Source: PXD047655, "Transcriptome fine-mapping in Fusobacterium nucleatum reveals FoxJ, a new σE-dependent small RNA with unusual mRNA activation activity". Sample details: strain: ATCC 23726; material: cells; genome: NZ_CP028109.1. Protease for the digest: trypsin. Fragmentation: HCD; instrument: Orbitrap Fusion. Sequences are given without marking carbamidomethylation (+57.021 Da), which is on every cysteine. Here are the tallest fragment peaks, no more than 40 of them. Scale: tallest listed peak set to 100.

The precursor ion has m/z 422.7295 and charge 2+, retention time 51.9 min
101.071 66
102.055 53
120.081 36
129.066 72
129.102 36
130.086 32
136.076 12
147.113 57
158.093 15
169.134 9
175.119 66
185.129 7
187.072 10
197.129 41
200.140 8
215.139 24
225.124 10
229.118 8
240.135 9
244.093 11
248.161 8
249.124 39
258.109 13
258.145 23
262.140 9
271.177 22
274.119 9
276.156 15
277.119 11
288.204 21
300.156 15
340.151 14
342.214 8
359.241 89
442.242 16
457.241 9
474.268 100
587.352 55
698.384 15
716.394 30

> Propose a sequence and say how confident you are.
GAEIDALR
Confidence: 0.99
Alternatives: none close

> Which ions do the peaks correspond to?
101.071 a2 | 102.055 immonium E | 129.066 b2 | 158.093 y1-NH3 | 175.119 y1 | 185.129 int(AL) | 187.072 int(DA) | 229.118 int(ID) | 258.109 b3 | 271.177 y2-NH3 | 288.204 y2 | 300.156 int(IDA) | 342.214 y3-NH3 | 359.241 y3 | 457.241 y4-NH3 | 474.268 y4 | 587.352 y5 | 698.384 y6-H2O | 716.394 y6